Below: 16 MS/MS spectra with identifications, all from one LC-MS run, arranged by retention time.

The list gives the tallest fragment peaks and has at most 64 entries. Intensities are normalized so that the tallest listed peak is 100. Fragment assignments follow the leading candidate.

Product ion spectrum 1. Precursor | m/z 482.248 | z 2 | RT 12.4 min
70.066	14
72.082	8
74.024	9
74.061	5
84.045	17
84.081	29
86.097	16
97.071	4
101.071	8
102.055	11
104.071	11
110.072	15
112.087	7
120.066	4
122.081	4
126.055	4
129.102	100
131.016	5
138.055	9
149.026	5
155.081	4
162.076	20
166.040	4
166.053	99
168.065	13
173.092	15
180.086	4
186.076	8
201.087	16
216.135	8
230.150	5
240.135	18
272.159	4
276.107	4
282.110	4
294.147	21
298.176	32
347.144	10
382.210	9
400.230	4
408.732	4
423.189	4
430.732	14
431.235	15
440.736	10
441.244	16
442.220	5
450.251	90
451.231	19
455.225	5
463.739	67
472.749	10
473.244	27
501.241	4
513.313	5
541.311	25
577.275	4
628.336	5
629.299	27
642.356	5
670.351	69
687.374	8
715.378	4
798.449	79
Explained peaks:
ion	m/z
y1 +M[Oxidation]	166.053
y2 +K	294.147
y3 +E	423.189
y6²⁺ +RAI	382.210
b2 +AE	201.087
b5 +RAI	541.311
b6 +E	670.351
b7 +K	798.449
y2-CH4SO	230.150
a2	173.092
a5	513.313
a6	642.356
parent-CH4SO²⁺	450.251
parent-H2O²⁺	473.244
immonium E-H2O	84.045
immonium K-NH3	84.081
immonium L/I	86.097
immonium E	102.055
immonium R-NH3	112.087
Peptide candidates: {"AERAIEKM[Oxidation]": "90%"}
Organism: Homo sapiens; Order not shown by the fragments: A1-E2, R3-I5

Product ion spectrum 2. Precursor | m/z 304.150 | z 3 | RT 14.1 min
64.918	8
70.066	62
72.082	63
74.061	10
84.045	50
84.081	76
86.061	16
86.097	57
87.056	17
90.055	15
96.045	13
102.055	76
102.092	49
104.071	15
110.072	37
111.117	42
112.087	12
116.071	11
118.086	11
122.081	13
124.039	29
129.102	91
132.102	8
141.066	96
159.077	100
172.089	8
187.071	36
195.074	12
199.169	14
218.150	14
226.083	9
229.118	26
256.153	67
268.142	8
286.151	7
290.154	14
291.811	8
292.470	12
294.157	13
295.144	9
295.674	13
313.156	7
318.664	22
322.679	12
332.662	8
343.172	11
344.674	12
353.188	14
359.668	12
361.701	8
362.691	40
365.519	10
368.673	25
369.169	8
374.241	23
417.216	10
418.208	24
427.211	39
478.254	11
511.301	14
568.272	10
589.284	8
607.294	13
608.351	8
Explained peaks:
ion	m/z
y1 +V	118.086
y5	568.272
y6²⁺ +R	362.691
y7²⁺ +E	427.211
b2 +GE	187.071
b3 +R	343.172
b3²⁺	172.089
b6²⁺ +PSH	332.662
y2-H2O	229.118
y7-H2O²⁺	418.208
a2	159.077
RPSH internal	478.254
immonium P	70.066
immonium V	72.082
immonium E-H2O	84.045
immonium E	102.055
immonium H	110.072
immonium R-NH3	112.087
Peptide candidates: {"GERPSHEV": "98%"}
Organism: Homo sapiens; Order not shown by the fragments: P4-H6

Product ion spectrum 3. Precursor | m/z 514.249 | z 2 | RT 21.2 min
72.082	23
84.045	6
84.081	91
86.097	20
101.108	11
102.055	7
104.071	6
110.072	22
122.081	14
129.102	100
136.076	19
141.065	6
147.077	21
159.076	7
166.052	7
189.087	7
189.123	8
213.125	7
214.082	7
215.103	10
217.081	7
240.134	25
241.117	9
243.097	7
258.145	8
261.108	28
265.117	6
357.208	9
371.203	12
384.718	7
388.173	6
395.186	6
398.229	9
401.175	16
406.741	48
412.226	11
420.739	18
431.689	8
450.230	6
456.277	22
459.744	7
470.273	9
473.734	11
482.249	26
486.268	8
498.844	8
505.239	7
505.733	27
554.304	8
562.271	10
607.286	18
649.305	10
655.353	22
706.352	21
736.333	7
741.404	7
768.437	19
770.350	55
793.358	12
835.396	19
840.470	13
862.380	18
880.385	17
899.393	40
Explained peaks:
ion	m/z
y1 +M[Oxidation]	166.052
y5	607.286
y6 +Y	770.350
y7 +E	899.393
b2 +KE	258.145
y4-CH4SO	486.268
y6-CH4SO	706.352
y7-CH4SO	835.396
b2-H2O	240.134
b2-NH3	241.117
a1	101.108
parent-CH4SO²⁺	482.249
parent-H2O²⁺	505.239
parent-NH3²⁺	505.733
immonium V	72.082
immonium E-H2O	84.045
immonium K-NH3	84.081
immonium E	102.055
immonium Y	136.076
Peptide candidates: {"KEYGVREM[Oxidation]": "99%"}
Organism: Homo sapiens; Order not shown by the fragments: G4-E7

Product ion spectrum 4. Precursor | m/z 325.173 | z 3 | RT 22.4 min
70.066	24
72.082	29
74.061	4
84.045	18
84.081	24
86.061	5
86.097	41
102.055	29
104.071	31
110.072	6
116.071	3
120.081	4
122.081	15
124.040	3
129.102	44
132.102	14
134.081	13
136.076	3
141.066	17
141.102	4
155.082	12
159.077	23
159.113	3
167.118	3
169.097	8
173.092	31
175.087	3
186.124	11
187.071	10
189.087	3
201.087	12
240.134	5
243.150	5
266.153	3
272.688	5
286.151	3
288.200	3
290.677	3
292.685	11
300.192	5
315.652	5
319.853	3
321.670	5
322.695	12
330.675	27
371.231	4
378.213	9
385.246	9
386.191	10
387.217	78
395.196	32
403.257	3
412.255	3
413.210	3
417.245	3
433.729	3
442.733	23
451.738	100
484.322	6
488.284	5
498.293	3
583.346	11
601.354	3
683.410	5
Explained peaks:
ion	m/z
y4	488.284
y5²⁺ +R	322.695
y6²⁺ +E	387.217
y7²⁺ +E	451.738
b2 +AE	201.087
b6²⁺	386.191
b7²⁺ +L	442.733
y6-H2O²⁺	378.213
b7-H2O²⁺	433.729
a2	173.092
immonium E-H2O	84.045
immonium L/I	86.097
immonium E	102.055
Peptide candidates: {"AEERERLA": "99%"}
Organism: Homo sapiens; Order not shown by the fragments: E5-R6

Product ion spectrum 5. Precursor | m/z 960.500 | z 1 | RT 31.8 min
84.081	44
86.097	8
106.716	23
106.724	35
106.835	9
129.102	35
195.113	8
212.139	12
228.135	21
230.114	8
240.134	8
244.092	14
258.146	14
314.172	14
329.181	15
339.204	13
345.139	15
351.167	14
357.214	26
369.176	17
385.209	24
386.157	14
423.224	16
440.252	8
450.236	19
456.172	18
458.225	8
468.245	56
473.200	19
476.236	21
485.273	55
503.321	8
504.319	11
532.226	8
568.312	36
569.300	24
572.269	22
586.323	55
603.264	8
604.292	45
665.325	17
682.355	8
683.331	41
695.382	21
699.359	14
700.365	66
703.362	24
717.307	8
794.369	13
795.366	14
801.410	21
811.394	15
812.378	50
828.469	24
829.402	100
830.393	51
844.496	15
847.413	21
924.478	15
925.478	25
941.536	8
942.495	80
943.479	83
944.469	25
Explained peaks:
ion	m/z
y4	476.236
y5 +Q	604.292
y6 +V	703.362
b2 +KE	258.146
b3 +V	357.214
b4 +Q	485.273
b5 +T	586.323
b6 +N	700.365
b7 +E	829.402
y4-H2O	458.225
b4-NH3	468.245
b5-H2O	568.312
b5-NH3	569.300
b6-H2O	682.355
b6-NH3	683.331
b7-H2O	811.394
b7-NH3	812.378
a7	801.410
parent-H2O	942.495
parent-NH3	943.479
VQ internal	228.135
QT internal	230.114
NE internal	244.092
VQT internal	329.181
TNE internal	345.139
QTNE internal	473.200
immonium K-NH3	84.081
immonium L/I	86.097
Peptide candidates: {"KEVQTNEL": "99%"}
Organism: Homo sapiens; Order not shown by the fragments: K1-E2

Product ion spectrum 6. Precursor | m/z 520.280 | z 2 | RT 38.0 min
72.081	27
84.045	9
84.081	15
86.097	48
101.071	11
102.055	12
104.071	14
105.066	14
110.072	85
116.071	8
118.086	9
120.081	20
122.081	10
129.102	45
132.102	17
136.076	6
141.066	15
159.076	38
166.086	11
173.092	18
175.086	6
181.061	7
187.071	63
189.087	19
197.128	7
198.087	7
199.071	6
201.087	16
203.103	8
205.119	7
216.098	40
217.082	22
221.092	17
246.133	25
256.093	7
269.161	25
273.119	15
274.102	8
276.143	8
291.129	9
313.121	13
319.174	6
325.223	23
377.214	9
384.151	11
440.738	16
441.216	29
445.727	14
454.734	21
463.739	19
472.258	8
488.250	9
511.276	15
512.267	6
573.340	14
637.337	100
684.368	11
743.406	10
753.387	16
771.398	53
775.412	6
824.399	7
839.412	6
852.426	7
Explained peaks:
ion	m/z
y1 +L	132.102
y2 +H	269.161
b6	684.368
b7 +S	771.398
b8²⁺ +H	454.734
b7-H2O	753.387
b8-H2O²⁺	445.727
a7	743.406
parent-H2O²⁺	511.276
immonium E-H2O	84.045
immonium L/I	86.097
immonium E	102.055
immonium H	110.072
Peptide candidates: {"RELPSTSHL": "85%"}
Organism: Homo sapiens; Order not shown by the fragments: R1-T6

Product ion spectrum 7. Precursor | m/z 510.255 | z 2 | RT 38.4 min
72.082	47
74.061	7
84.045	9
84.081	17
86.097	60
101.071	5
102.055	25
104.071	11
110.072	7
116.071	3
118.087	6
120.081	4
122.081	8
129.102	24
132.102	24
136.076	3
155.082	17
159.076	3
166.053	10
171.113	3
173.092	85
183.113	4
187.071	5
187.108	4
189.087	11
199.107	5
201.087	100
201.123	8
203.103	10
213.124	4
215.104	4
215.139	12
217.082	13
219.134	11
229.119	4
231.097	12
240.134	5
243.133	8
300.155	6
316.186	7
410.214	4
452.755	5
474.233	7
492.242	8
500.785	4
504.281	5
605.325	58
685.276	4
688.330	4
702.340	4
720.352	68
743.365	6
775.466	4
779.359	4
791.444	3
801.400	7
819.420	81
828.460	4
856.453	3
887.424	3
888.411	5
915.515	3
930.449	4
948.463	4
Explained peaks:
ion	m/z
y1 +L	132.102
y2 +S	219.134
y4 +RE	504.281
y5 +T	605.325
y6 +D	720.352
y7 +V	819.420
y7²⁺	410.214
y8 +E	948.463
b2 +AE	201.087
b3 +V	300.155
b8	888.411
y2-H2O	201.123
y6-H2O	702.340
y8-H2O	930.449
a2	173.092
VD-CO internal	187.108
DT-CO internal	189.087
VD internal	215.104
DT internal	217.082
EV internal	229.119
TRES internal	474.233
immonium V	72.082
immonium T	74.061
immonium E-H2O	84.045
immonium L/I	86.097
immonium E	102.055
Peptide candidates: {"AEVDTRESL": "99%"}
Organism: Homo sapiens; Order not shown by the fragments: R6-E7

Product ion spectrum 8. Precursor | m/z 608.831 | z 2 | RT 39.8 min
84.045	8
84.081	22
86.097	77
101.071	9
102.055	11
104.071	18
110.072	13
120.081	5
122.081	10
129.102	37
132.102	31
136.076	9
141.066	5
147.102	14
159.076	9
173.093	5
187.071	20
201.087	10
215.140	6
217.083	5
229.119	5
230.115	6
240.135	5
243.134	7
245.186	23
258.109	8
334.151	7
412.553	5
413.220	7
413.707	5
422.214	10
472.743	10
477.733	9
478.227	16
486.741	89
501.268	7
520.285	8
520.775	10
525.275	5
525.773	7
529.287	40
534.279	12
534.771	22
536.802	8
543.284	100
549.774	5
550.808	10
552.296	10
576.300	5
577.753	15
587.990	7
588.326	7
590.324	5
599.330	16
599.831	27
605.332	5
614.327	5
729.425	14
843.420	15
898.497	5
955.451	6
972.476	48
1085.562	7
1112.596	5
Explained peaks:
ion	m/z
y1 +I	132.102
y2 +L	245.186
b4	543.284
b5 +A	614.327
b8 +TQE	972.476
b8²⁺	486.741
b9 +L	1085.562
b2-H2O	240.135
b4-H2O	525.275
b7-NH3²⁺	413.707
b8-NH3	955.451
b8-H2O²⁺	477.733
b8-NH3²⁺	478.227
b9-H2O²⁺	534.279
b9-NH3²⁺	534.771
parent-H2O²⁺	599.831
AT internal	173.093
EA internal	201.087
EL-CO internal	215.140
TQ internal	230.115
EL internal	243.134
QE internal	258.109
immonium E-H2O	84.045
immonium K-NH3	84.081
immonium L/I	86.097
immonium Q	101.071
immonium E	102.055
Peptide candidates: {"KEREATQELI": "99%"}
Organism: Homo sapiens; Order not shown by the fragments: K1-E4, T6-E8

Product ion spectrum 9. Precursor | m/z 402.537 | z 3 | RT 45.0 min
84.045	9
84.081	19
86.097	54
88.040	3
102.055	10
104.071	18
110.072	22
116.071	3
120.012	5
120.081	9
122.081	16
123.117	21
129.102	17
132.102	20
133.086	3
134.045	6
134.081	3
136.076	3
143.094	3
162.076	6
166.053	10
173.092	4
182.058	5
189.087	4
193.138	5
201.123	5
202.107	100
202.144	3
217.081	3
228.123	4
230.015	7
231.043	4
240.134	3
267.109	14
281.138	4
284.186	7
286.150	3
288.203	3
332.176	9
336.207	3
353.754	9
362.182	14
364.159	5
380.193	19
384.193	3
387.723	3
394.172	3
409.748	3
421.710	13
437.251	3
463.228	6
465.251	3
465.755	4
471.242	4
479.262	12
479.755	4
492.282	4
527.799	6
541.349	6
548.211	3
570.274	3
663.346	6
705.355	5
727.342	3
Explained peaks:
ion	m/z
y1 +M[Oxidation]	166.053
y6	727.342
b2 +HE	267.109
b3 +L	380.193
b4 +V	479.262
b4²⁺	240.134
b6 +PE	705.355
b7²⁺ +H	421.710
b8²⁺ +V	471.242
y2-CH4SO	201.123
y4-CH4SO	437.251
y6-CH4SO	663.346
b3-H2O	362.182
PEH internal	364.159
VPEH internal	463.228
immonium E-H2O	84.045
immonium L/I	86.097
immonium E	102.055
immonium H	110.072
Peptide candidates: {"HELVPEHVVM[Oxidation]": "99%"}
Organism: Homo sapiens; Order not shown by the fragments: H1-E2, P5-E6

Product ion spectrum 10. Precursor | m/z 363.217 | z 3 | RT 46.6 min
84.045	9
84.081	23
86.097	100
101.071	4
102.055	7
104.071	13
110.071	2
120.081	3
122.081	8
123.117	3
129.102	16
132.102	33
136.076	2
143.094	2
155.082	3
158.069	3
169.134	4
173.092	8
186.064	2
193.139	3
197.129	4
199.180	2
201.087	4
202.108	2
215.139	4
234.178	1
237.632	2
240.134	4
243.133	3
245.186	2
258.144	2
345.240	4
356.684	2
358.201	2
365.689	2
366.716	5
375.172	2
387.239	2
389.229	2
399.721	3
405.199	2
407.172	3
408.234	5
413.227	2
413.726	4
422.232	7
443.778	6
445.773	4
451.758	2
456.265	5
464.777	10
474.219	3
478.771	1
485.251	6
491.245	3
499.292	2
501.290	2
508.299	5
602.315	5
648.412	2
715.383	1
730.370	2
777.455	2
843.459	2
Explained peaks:
ion	m/z
y1 +L	132.102
y2 +L	245.186
b2 +KE	258.144
b3²⁺ +S	173.092
b4 +E	474.219
b5 +K	602.315
b6 +Q	730.370
b6²⁺	365.689
b7 +L	843.459
b7²⁺	422.232
b8²⁺ +L	478.771
b2-H2O	240.134
b6-H2O²⁺	356.684
b7-H2O²⁺	413.227
immonium E-H2O	84.045
immonium K-NH3	84.081
immonium L/I	86.097
immonium Q	101.071
immonium E	102.055
Peptide candidates: {"KESEKQLLL": "90%", "KTDEKQLII": "5%"}
More than one peptide fits the precursor and some of the fragments.
Organism: Homo sapiens; Order not shown by the fragments: K1-E2

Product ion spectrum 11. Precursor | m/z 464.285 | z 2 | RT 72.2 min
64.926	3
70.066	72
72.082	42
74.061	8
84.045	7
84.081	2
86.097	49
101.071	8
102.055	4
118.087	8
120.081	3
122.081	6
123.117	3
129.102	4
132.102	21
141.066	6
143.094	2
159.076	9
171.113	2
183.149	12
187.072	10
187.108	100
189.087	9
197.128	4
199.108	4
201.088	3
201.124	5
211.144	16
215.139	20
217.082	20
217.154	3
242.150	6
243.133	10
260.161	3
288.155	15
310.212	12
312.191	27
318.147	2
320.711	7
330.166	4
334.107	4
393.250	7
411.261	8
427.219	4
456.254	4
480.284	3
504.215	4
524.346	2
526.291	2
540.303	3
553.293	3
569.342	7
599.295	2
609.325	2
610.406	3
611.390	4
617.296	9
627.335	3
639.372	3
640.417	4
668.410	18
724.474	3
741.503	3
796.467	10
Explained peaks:
ion	m/z
y1 +L	132.102
y2 +Q	260.161
y6	741.503
b2 +GE	187.072
b4 +IR	456.254
b5 +I	569.342
b6 +V	668.410
b7 +Q	796.467
y2-H2O	242.150
y2-NH3	243.133
y5-NH3	611.390
y6-NH3	724.474
a2	159.076
a6	640.417
immonium V	72.082
immonium E-H2O	84.045
immonium L/I	86.097
immonium Q	101.071
immonium E	102.055
Peptide candidates: {"GEIRIVQL": "99%"}
Organism: Homo sapiens; Order not shown by the fragments: G1-E2, I3-R4
Probable co-eluting peptide: GEM[Oxidation]VALPPV (2+), giving y1 118.087, y2 215.139, y3 312.191, b3 334.107, b5 504.215, b6 617.296

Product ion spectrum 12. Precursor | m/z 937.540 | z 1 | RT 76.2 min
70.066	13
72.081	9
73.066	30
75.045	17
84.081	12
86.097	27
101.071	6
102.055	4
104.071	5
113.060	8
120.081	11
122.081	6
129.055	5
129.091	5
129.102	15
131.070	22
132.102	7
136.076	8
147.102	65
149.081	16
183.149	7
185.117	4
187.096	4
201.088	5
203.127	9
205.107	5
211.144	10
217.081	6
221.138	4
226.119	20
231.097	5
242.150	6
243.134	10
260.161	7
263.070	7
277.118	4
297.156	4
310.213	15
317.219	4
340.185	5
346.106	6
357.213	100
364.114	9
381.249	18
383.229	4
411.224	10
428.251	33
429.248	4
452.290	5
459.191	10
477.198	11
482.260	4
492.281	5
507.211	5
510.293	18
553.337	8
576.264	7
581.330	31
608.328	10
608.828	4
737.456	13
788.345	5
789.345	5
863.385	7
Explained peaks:
ion	m/z
y1 +L	132.102
y2 +Q	260.161
y3 +P	357.213
y4 +A	428.251
y7 +PLV	737.456
b2 +AE	201.088
b4 +PL	411.224
b5 +V	510.293
b6 +A	581.330
y2-H2O	242.150
b5-H2O	492.281
a4	383.229
a6	553.337
APQ internal	297.156
PLV internal	310.213
EPL internal	340.185
PLVA internal	381.249
immonium P	70.066
immonium V	72.081
immonium L/I	86.097
immonium Q	101.071
immonium E	102.055
Peptide candidates: {"AEPLVAPQL": "99%"}
Organism: Homo sapiens; Order not shown by the fragments: A1-E2, P3-L4

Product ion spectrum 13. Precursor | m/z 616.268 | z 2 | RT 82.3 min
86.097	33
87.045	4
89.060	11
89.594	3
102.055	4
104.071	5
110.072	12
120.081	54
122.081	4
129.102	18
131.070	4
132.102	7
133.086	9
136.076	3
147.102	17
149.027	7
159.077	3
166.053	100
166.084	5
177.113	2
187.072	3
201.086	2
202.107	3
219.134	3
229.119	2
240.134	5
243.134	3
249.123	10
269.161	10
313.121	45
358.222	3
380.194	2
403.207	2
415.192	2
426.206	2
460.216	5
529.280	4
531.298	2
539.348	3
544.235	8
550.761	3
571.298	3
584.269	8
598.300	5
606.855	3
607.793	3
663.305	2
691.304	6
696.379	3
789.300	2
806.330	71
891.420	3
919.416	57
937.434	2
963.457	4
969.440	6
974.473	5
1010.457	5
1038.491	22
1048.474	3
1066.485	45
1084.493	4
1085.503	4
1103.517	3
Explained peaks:
ion	m/z
y1 +M[Oxidation]	166.053
y2 +F	313.121
y3 +L	426.206
b3 +REE	415.192
b4 +E	544.235
b5 +F	691.304
b6 +D	806.330
b7 +L	919.416
b7²⁺	460.216
b8 +F	1066.485
y2-CH4SO	249.123
b6-NH3	789.300
b8-H2O	1048.474
a5	663.305
a7	891.420
a8	1038.491
parent-CH4SO²⁺	584.269
DL internal	229.119
immonium L/I	86.097
immonium E	102.055
immonium F	120.081
Peptide candidates: {"REEEFDLFM[Oxidation]": "99%"}
Organism: Homo sapiens; Order not shown by the fragments: R1-E3
Probable co-eluting peptide: KEYDWLQHL (2+), giving y1 132.102, y2 269.161, y5 696.379, b7 963.457, y7 974.473, y8 1103.517

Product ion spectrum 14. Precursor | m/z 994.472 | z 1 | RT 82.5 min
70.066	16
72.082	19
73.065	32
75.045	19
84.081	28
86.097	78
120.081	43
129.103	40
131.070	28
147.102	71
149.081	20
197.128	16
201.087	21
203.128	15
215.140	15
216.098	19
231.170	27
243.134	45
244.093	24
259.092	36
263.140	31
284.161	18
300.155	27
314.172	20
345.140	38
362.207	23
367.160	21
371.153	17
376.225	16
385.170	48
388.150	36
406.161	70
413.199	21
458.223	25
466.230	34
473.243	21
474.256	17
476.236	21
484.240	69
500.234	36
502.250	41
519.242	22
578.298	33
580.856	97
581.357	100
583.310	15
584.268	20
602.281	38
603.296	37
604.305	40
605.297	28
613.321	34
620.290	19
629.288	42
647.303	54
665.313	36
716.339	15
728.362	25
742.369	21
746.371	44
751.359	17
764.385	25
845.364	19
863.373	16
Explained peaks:
ion	m/z
y4	476.236
b2 +EE	259.092
b3 +F	406.161
b4 +L	519.242
b5 +T	620.290
b7 +NE	863.373
y2-H2O	243.134
y4-H2O	458.223
b5-H2O	602.281
b7-H2O	845.364
immonium L/I	86.097
immonium F	120.081
Peptide candidates: {"EEFLTNEL": "99%"}
Organism: Homo sapiens; Order not shown by the fragments: N6-E7

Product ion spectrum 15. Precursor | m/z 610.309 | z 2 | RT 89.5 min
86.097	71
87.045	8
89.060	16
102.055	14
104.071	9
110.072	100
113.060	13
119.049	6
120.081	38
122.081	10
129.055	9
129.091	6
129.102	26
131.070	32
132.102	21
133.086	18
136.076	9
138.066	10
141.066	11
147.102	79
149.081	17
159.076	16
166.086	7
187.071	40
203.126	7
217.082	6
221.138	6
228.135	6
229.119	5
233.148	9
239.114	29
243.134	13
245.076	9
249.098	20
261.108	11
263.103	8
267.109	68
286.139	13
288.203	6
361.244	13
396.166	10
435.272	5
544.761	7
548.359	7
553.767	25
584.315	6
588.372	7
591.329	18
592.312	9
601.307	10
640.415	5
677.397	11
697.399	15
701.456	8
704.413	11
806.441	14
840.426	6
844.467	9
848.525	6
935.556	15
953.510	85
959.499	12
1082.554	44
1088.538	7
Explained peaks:
ion	m/z
y1 +L	132.102
y2 +R	288.203
y3 +F	435.272
y4 +L	548.359
y5 +E	677.397
y6 +E	806.441
y7 +F	953.510
y8 +E	1082.554
b2 +HE	267.109
b8²⁺	544.761
b2-H2O	249.098
b3-H2O	396.166
a2	239.114
parent-H2O²⁺	601.307
EL internal	243.134
immonium L/I	86.097
immonium E	102.055
immonium H	110.072
immonium F	120.081
Peptide candidates: {"HEFEELFRL": "99%"}
Organism: Homo sapiens; Order not shown by the fragments: none
Probable co-eluting peptide: GEVSFINIKTL (2+), giving b2 187.071, y2 233.148, b3 286.139, y3 361.244, y5 588.372, y6 701.456, y7 848.525, y8 935.556

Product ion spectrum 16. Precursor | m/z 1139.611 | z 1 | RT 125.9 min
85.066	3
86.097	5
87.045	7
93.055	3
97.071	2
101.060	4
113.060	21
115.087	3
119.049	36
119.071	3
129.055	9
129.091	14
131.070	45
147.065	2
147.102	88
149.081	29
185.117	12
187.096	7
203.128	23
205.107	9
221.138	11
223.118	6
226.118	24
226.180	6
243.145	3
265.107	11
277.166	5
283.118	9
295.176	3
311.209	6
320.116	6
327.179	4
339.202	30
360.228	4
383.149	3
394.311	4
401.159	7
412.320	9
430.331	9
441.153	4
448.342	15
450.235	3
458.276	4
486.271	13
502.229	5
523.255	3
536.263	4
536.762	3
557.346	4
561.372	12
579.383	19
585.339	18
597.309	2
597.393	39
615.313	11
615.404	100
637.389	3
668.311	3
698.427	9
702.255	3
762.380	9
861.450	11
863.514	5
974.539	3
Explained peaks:
ion	m/z
b4	502.229
b5 +I	615.313
b6 +F	762.380
b7 +V	861.450
b8 +I	974.539
y3-H2O	360.228
immonium L/I	86.097
Peptide candidates: {"FEPQIFVIF": "90%"}
Organism: Homo sapiens; Order not shown by the fragments: F1-Q4

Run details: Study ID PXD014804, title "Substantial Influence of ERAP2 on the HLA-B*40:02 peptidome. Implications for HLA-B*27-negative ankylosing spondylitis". Taxon: Homo sapiens. The study asks how the aminopeptidase ERAP2 shapes the peptide repertoire presented by HLA-B*40:02, an MHC class I allele linked to ankylosing spondylitis. HLA-B*40:02-bound peptides from wild-type and CRISPR ERAP2-knockout C1R-B*40:02 transfectant cells were compared by label-free quantitative LC-MS/MS, with three independent preparations per cell line. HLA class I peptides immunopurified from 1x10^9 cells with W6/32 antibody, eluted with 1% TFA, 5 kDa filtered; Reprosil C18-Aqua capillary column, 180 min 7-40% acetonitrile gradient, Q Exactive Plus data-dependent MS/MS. Conditions of this sample: strain: HMy2.C1R transfected with HLA-B*40:02; material: B lymphoblastoid cells; extract: HLA class I-bound peptides (W6/32 immunoaffinity, acid elution). The workflow contained no protease digestion step. Fragmentation was done with HCD.